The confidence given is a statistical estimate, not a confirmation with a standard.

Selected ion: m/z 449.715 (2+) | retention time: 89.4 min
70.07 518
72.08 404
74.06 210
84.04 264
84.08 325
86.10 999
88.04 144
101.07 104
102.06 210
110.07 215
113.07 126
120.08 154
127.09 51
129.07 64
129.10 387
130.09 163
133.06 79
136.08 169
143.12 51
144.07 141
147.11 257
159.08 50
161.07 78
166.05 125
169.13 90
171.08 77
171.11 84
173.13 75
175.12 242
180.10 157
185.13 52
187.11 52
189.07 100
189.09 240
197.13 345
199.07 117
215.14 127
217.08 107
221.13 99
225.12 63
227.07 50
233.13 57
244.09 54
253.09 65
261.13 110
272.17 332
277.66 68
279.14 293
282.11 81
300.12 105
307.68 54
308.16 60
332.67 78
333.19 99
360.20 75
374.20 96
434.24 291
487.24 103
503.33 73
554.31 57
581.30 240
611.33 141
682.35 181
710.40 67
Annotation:
175.12 y1+ +R
333.19 y3+ +SA
434.24 y4+ +T
581.30 y5+ +F
682.35 y6+ +T
217.08 b2+ +DT
332.67 y6-H2O++
199.07 b2-H2O+
300.12 b3-H2O+
88.04 a1+
189.09 a2+
74.06 imm T
120.08 imm F
First choice: DTTFTSAR
Estimated confidence: 99%
Elemental formula: C37H59N11O15
Intensity explained: 22%
Backbone bonds with an ion: 5 of 7
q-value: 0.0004
Source protein: DNA replication licensing factor MCM7 (mcm7, Q7ZVL6)
Residues: 597-604
Organism: Danio rerio
Measured neutral mass: 897.415 Da
Order not fixed by the main ion series: D1-T2, S6-A7

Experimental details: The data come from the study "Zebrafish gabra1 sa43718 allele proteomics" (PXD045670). Organism of origin: Danio rerio. Protease for the digest: trypsin. These spectra were measured on Q Exactive.